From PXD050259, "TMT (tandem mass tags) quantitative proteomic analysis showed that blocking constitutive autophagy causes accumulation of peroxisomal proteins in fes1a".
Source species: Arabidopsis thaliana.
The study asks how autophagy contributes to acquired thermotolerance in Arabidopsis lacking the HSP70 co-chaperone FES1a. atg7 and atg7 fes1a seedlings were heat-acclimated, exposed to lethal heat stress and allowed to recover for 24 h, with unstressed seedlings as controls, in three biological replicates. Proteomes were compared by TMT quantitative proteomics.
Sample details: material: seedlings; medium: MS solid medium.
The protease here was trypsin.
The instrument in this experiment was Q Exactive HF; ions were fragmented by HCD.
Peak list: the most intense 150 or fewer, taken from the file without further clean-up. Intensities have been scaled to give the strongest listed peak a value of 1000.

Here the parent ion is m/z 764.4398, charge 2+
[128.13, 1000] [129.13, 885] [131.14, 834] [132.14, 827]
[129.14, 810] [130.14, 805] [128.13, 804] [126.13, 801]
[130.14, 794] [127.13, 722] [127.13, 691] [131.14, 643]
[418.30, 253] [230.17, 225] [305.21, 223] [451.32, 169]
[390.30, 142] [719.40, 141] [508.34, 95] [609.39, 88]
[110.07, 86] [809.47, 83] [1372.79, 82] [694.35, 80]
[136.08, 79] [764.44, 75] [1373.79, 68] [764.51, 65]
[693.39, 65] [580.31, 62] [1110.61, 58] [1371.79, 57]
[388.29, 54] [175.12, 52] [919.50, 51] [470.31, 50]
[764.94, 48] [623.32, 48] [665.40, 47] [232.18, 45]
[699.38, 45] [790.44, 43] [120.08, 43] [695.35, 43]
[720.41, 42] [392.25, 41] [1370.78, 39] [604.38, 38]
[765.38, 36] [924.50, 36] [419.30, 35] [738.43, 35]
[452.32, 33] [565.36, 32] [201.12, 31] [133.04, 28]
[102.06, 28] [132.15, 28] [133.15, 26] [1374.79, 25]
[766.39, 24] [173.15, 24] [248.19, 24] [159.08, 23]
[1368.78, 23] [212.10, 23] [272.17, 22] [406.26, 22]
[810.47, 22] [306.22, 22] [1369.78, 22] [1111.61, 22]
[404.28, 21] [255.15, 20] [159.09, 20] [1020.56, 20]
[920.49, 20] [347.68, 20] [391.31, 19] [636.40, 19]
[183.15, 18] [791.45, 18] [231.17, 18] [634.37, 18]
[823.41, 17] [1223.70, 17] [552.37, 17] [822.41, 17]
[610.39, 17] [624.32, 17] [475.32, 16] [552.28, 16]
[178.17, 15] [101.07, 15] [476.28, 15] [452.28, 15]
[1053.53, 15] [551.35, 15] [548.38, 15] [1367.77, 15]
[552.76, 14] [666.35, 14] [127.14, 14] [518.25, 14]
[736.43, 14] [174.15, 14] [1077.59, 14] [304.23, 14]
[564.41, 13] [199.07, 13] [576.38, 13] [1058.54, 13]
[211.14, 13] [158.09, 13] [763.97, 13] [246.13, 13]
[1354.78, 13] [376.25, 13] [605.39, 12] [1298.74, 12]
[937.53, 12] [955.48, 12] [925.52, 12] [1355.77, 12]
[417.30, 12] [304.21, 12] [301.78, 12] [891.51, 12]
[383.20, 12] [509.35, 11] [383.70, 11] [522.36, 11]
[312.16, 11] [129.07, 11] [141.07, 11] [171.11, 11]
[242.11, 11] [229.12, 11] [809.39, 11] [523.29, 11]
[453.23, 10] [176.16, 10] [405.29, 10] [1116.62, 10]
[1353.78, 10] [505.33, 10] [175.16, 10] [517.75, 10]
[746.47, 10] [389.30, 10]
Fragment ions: 451.32 = y1 +K[+304.2071], 508.34 = y2 +G, 609.39 = y3 +T, 738.43 = y4 +E, 809.47 = y5 +A, 924.50 = y6 +D, 418.30 = b1 +[+304.2071]-I, 604.38 = b2 +W, 719.40 = b3 +D, 790.44 = b4 +A, 390.30 = a1, 576.38 = a2, 764.44 = parent^2, 102.06 = imm(E), 159.09 = imm(W), 305.21 = cleaved tag, 126.13 = reporter ion, 127.13 = reporter ion, 127.13 = reporter ion, 127.14 = reporter ion, 128.13 = reporter ion, 128.13 = reporter ion, 129.13 = reporter ion, 129.14 = reporter ion, 130.14 = reporter ion, 130.14 = reporter ion, 131.14 = reporter ion, 131.14 = reporter ion, 132.14 = reporter ion, 132.15 = reporter ion, 133.15 = reporter ion, 306.22 = cleaved tag+i, 391.31 = a1+i, 419.30 = b1+i, 452.32 = y1+i, 509.35 = y2+i, 610.39 = y3+i, 720.41 = b3+i, 764.94 = parent^2+i, 791.45 = b4+i, 810.47 = y5+i
Candidate sequences:
1. [+304.2071]-IWDAETGK[+304.2071] (very high)
Modifications: a TMTpro tag on the N-terminus and a TMTpro tag on K8 | Formula: C57[13C]14H112N12[15N]4O20 | Calculated mass: 1526.8590 Da | Mass error: +4.0 ppm | Matched intensity: 80% | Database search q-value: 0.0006 | Observed mass: 1526.865 Da | Order not fixed by the main ion series: none